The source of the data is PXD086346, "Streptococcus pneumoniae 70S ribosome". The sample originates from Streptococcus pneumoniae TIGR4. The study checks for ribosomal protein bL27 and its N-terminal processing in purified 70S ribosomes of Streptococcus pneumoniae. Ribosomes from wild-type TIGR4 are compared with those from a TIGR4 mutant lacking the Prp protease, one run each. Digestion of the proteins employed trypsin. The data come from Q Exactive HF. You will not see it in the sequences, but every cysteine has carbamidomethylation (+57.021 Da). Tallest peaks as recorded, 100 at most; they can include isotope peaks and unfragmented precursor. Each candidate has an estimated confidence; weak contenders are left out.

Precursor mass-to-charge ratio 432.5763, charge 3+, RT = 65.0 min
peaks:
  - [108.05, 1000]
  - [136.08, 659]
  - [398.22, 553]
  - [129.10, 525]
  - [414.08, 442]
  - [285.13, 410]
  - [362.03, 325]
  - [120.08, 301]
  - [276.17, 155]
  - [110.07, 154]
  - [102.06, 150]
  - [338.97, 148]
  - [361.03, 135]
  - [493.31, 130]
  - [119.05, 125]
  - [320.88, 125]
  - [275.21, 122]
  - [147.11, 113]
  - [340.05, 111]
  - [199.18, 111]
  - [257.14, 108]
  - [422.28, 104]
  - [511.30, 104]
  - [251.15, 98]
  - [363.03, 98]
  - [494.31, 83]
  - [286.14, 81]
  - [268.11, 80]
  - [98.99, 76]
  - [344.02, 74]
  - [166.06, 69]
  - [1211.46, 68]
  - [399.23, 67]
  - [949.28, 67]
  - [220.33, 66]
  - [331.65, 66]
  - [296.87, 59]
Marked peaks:
| m/z | ion |
|---|---|
| 147.11 | y1 +K |
| 275.21 | y2 +K |
| 422.28 | y3 +F |
| 493.31 | y4 +A |
| 285.13 | b2 +FH |
| 398.22 | b3 +L |
| 511.30 | b4 +L |
| 129.10 | y1-18 |
| 257.14 | a2 |
| 102.06 | imm. E |
| 110.07 | imm. H |
| 120.08 | imm. F |
| 136.08 | imm. Y |
| 286.14 | b2 iso1 |
| 494.31 | y4 iso1 |
Call: FHLLYEAFKK
Conf.: very strong
Mods: none
Molecular formula: C65H94N14O14
Bond coverage: 7 of 9
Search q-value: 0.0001
Protein: Septation ring formation regulator EzrA (ezrA, Q97RK0)
Protein positions: 262-271
Organism: Streptococcus pneumoniae
Residues whose order the peaks leave open: F1-H2, Y5-E6